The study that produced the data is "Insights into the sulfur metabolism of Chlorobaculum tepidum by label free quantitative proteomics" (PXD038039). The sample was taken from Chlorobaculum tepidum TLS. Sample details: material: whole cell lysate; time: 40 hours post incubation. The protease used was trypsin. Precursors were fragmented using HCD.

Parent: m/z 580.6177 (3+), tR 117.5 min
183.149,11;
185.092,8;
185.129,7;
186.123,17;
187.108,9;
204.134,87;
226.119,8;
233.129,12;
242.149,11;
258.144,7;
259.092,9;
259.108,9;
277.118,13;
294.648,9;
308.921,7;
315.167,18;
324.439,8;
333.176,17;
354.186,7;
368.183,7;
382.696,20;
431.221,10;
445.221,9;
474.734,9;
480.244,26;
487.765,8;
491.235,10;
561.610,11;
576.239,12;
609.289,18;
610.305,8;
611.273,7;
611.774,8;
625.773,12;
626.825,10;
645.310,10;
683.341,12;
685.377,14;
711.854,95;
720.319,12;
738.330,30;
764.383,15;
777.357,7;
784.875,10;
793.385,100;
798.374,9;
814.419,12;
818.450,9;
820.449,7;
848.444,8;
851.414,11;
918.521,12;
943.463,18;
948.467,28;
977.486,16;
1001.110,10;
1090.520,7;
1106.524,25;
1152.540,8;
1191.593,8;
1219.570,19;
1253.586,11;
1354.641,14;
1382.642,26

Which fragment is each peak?
y2 +GK (204.134), y3 +E (333.176), y4 +F (480.244), y5 +E (609.289), y6 +E (738.330), y7 +I (851.414), y8 +P (948.467), y8^2+ (474.734), y11^2+ +NRF (683.341), y12^2+ +G (711.854), y13^2+ +Y (793.385), y14^3+ +P (561.610), b6 (645.310), b8^2+ +FP (445.221), y2-18 (186.123), y2-17 (187.108), y3-18 (315.167), y6-18 (720.319), y13-17^2+ (784.875), internal-EE (259.092), internal-EF-18 (259.108), internal-EF (277.118), internal-YGNR (491.235)

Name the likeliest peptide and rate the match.
GPYGNRFPIEEFEGK
P(correct): 99%